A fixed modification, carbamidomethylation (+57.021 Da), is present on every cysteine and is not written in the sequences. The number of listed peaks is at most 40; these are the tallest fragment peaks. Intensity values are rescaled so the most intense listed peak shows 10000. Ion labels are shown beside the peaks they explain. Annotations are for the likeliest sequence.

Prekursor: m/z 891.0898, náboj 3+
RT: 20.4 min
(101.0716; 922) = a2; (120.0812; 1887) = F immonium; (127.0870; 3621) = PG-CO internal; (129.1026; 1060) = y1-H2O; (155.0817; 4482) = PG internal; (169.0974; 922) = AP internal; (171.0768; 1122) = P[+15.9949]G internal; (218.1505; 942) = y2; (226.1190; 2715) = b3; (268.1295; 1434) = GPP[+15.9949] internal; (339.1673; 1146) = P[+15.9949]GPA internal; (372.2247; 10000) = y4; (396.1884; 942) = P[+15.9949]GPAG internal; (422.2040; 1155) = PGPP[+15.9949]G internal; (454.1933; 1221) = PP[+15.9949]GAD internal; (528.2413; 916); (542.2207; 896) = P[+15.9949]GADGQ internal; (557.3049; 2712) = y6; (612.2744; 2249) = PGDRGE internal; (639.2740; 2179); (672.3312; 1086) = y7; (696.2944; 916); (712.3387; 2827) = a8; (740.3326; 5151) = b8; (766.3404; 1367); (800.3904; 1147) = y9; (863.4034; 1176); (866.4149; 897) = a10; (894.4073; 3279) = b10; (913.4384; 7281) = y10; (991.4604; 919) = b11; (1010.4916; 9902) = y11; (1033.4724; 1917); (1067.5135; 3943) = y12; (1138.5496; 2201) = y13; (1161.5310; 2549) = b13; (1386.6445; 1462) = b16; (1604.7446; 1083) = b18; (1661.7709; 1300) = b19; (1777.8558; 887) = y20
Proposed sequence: GAPGDRGEPGPP[+15.9949]GPAGFAGPP[+15.9949]GADGQPGAK, probability 70%

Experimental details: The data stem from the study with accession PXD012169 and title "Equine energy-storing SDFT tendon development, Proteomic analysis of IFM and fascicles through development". Sample: Equus caballus. Conditions of this sample: material: superficial digital flexor tendon fascicles; time: 1-2 years. Digest: trypsin. Acquired on Q Exactive.